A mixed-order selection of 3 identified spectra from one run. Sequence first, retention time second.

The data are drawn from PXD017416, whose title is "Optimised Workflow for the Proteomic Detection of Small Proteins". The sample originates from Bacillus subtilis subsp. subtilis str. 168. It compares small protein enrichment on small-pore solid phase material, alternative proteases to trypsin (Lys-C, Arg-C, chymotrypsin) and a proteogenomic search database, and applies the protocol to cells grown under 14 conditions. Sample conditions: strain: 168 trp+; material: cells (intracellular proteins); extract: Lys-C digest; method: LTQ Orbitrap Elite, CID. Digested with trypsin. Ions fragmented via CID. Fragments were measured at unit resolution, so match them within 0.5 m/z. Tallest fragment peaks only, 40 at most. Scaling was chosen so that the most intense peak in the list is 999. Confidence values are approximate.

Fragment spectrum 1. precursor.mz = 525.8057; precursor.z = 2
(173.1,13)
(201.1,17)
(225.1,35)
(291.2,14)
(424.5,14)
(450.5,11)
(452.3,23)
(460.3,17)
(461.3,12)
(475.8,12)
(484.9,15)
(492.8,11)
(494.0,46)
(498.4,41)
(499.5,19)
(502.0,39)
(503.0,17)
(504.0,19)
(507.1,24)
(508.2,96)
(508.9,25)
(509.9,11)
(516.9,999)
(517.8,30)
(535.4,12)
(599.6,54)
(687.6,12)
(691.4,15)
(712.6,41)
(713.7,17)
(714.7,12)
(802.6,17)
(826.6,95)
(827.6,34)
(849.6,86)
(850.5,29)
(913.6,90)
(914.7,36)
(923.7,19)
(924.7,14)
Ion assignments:
b2	225.1
b4	452.3
y4	498.4
prec-H2O²⁺	516.9
y5	599.6
y6	712.6
y6 M+1	713.7
y7	826.6
y7 M+1	827.6
y8	913.6
y8 M+1	914.7
Sequence: HSNITPILR, probability 99%
Elution time: 18.9 minutes

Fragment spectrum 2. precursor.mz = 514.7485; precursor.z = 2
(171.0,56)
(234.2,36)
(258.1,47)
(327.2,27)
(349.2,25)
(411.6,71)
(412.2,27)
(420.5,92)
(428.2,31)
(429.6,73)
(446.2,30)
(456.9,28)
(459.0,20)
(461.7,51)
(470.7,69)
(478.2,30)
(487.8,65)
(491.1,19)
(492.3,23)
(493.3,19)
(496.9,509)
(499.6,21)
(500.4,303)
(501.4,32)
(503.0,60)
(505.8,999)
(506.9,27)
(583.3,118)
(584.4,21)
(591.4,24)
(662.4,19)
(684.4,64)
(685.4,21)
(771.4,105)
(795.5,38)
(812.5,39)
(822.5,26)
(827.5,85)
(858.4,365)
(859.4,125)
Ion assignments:
b2	171.0
y2	234.2
b3	258.1
b4-H2O	327.2
y3	349.2
y4 or y8-H2O²⁺	420.5
b5-H2O	428.2
b5	446.2
prec-H2O²⁺	505.8
y5	583.3
y5 M+1	584.4
b6-H2O	591.4
b7-H2O	662.4
y6	684.4
y6 M+1	685.4
y7	771.4
b8	795.5
y8	858.4
y8 M+1	859.4
Sequence: GLSSTYADSK, probability 99%
Elution time: 14.2 minutes

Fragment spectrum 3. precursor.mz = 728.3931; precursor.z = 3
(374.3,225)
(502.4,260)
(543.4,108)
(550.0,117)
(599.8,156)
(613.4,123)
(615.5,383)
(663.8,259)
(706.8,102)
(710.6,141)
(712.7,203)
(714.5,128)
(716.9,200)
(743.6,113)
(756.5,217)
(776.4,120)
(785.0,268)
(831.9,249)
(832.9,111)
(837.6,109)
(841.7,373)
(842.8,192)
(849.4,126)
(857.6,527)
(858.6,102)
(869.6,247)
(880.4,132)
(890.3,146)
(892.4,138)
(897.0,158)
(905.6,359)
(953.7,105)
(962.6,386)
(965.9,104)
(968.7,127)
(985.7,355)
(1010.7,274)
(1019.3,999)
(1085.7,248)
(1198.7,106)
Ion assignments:
y3	374.3
y4	502.4
b10²⁺	543.4
y9²⁺	550.0
y5	615.5
b12²⁺	663.8
y12²⁺	714.5
y6	743.6
b7	756.5
b14²⁺	785.0
b15²⁺	841.7
y7	857.6
y7 M+1	858.6
b8	869.6
b16²⁺	905.6
b17-H2O²⁺	953.7
b17²⁺	962.6
y8	985.7
b18²⁺	1019.3
b10	1085.7
b11	1198.7
Sequence: KEGAEQIISEIQNQLQNLK, probability 99%
Elution time: 56.4 minutes